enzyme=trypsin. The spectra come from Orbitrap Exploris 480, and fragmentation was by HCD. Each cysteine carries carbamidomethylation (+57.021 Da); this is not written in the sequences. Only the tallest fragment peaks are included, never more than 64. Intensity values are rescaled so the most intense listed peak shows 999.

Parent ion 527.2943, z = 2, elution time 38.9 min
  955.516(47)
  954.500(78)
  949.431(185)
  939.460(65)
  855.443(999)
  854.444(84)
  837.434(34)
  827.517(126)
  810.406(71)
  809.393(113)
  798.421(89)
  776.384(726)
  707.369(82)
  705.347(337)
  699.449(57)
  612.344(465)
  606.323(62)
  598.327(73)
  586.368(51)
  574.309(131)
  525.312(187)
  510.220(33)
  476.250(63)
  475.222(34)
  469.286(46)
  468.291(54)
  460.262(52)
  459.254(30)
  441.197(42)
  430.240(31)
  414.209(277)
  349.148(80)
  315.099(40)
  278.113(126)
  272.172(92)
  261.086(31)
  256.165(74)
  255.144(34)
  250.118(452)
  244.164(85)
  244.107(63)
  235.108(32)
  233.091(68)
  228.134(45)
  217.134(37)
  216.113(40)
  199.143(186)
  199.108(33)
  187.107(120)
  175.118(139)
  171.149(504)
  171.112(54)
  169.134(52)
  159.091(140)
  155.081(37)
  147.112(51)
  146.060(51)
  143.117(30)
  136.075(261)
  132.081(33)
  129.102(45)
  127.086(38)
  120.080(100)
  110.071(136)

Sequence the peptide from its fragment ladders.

With a charge of 2+, the precursor at m/z 527.2943 amounts to 1052.574 Da as a neutral molecule.

Reading from the C-terminal end, the y series starts at water plus a proton (19.018):
y1 175.118: +156.100 = R
y2 272.172: +97.054 = P
y4 468.291: +196.119 = a gap that fits P + V (order open)
y5 525.312: +57.021 = G
y6 612.344: +87.032 = S
y7 798.421: +186.077 = W
y8 855.443: +57.022 = G
Gap between the last y ion and the whole peptide (MH+): 198.14 = a mass that would fit V + V

Stepping through the b ions from the N-terminus, beginning from a proton (1.007):
b2 199.143: +198.136 = a mass that would fit V + V
b3 256.165: +57.022 = G

That gives <gap 198.136>GWSG<gap 196.119>PR; these steps do not settle the rest.

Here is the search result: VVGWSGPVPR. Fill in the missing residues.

198.136 Da is VV, whose residues add up to 198.137.
196.119 Da is PV, whose residues add up to 196.121.
Calculated mass 1052.577 Da; observed 1052.574 Da.

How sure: 0.99
Assigned peaks: W immonium 159.09 | a2 171.15 | y1 175.12 | b2 199.14 | y2-NH3 255.14 | b3 256.17 | y2 272.17 | y4 468.29 | y5 525.31 | y6 612.34 | y7 798.42 | y8-H2O 837.43 | y8 855.44